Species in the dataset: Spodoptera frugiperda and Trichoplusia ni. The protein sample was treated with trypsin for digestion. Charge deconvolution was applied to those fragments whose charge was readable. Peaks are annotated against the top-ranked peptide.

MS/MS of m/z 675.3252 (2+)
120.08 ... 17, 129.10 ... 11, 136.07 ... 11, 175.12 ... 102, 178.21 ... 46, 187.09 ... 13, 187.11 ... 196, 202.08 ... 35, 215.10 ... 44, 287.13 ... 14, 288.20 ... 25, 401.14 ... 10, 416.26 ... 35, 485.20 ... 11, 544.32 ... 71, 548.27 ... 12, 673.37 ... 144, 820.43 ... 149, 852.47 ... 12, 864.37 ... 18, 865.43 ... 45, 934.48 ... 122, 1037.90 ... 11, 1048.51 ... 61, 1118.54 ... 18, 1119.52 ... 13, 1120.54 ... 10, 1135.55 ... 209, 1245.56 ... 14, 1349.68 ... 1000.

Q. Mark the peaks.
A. y1 175.12, y2 288.20, y3 416.26, y4 544.32, y5 673.37, y6 820.43, y7 934.48, y8 1048.51, y9 1135.55, b2 215.10, y9-NH3 1118.54, a2 187.11, internal SN 202.08, Imm-F 120.08

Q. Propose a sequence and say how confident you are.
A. DVSNNFEQQLR
Est. probability: 99%

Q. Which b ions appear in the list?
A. b2.